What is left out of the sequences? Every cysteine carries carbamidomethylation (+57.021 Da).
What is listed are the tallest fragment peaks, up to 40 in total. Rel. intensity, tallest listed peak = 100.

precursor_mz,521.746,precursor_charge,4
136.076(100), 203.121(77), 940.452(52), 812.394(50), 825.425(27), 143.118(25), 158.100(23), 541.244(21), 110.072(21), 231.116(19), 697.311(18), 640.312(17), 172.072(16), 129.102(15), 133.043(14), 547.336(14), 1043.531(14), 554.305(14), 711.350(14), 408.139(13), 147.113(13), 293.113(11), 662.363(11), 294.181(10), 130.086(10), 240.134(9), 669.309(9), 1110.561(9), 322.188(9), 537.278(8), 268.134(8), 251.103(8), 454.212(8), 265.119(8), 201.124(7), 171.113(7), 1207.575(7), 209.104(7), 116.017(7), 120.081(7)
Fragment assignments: 147.113 -> y1, 294.181 -> y2, 547.336 -> y4, 662.363 -> y5, 825.425 -> y6, 940.452 -> y7, 1110.561 -> y9, 322.188 -> b3, 537.278 -> b5, 697.311 -> b6, 129.102 -> y1-H2O, 130.086 -> y1-NH3, 1207.575 -> y10-NH3, 669.309 -> a6, 143.118 -> int. GI-CO, 171.113 -> int. GI, 172.072 -> int. NG, 209.104 -> int. AH, 110.072 -> immonium H, 120.081 -> immonium F, 133.043 -> immonium C(cam), 136.076 -> immonium Y
Best hit: LAHTNCYNGIDYDRPFK
How sure: 99%
Mods: only the fixed ones | Elemental formula: C92H134N26O28S | Share of listed intensity explained: 55% | Backbone bonds with an ion: 10 of 16 | Order not shown by the fragments: L1-H3, T4-N5, Y7-N8, G9-I10, R14-P15

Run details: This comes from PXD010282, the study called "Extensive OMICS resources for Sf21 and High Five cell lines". Species listed for the study: Spodoptera frugiperda and Trichoplusia ni. Sample conditions: strain: Sf21; material: cells; extract: tryptic peptides, high pH reversed-phase prefractionated; method: MaxQuant Andromeda peak list, HCD FTMS. Protease for the digest: trypsin. Charge deconvolution was applied to those fragments whose charge was readable.